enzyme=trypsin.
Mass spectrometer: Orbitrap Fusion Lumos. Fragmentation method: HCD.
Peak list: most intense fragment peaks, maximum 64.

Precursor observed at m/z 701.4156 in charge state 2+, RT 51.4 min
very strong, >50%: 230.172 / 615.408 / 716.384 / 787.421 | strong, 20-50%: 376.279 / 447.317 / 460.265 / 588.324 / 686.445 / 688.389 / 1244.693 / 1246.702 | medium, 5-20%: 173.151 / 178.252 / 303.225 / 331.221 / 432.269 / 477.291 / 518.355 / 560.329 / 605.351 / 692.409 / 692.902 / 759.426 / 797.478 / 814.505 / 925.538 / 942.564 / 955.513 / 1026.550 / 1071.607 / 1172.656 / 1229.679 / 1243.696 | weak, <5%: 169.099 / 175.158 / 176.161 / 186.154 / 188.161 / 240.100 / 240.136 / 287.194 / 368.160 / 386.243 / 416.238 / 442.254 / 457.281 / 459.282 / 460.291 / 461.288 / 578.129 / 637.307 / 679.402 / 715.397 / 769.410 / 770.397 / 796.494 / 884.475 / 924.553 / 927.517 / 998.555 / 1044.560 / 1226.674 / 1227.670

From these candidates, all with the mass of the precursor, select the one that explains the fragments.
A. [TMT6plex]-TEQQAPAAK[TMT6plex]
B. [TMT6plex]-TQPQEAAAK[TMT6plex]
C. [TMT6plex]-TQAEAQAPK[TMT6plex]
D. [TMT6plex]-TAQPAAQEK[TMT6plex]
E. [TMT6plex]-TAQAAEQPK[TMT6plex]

Best fit: A
For the b and y ions, the match counts are 16 for A, 9 for B, 5 for C, 4 for D and 4 for E.

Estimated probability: 99%
Marked peaks:
169.099,internal AP
230.172,intact tag
240.136,internal APA
303.225,a1
331.221,b1
376.279,y1
432.269,a2
442.254,b2-18
447.317,y2
460.265,b2
518.355,y3
560.329,a3
588.324,b3
615.408,y4
686.445,y5
688.389,a4
692.409,parent-18(2+)
692.902,parent-17(2+)
716.384,b4
759.426,a5
769.410,b5-18
770.397,b5-17
787.421,b5
797.478,y6-17
814.505,y6
884.475,b6
925.538,y7-17
927.517,a7
942.564,y7
955.513,b7
998.555,a8
1026.550,b8
1071.607,y8